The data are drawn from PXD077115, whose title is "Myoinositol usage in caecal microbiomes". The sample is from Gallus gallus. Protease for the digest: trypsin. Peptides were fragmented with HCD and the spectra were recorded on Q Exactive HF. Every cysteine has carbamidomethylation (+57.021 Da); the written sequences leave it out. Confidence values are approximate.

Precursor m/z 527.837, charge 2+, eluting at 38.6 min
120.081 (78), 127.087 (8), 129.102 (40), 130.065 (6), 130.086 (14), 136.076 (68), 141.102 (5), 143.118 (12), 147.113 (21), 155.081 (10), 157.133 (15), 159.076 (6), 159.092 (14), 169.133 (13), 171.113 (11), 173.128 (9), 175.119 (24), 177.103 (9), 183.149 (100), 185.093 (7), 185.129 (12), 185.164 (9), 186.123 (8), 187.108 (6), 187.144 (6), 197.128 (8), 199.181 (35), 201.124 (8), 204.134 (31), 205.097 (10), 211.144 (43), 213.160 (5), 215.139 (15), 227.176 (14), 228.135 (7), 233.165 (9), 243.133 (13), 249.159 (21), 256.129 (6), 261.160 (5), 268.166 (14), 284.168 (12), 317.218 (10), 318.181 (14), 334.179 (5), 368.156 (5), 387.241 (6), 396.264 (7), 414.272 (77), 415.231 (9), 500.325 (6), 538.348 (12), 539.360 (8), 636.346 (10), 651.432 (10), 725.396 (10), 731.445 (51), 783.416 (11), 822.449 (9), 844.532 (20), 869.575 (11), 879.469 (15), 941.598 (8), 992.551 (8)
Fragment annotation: 120.081: Imm-F | 129.102: y1-H2O | 130.086: y1-NH3 | 143.118: internal-IG-CO | 147.113: y1 | 171.113: internal-IG | 177.103: internal-GF-CO | 183.149: a2 | 186.123: y2-H2O | 187.108: y2-NH3 | 204.134: y2 | 205.097: internal-GF | 211.144: b2 | 233.165: internal-FI-CO | 261.160: internal-FI | 268.166: internal-PIG | 317.218: y3 | 318.181: internal-IGF | 396.264: y4-H2O | 414.272: y4 | 731.445: y7 | 844.532: y8
Assignment: IPIGFIPLGK (0.99)
PTMs: none; Chemical formula: C53H87N11O11; Explained intensity: 54%; Bonds covered: 6 of 9; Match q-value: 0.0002; Observed mass: 1053.659 Da; Order not fixed by the main ion series: I1-P2, G4-I6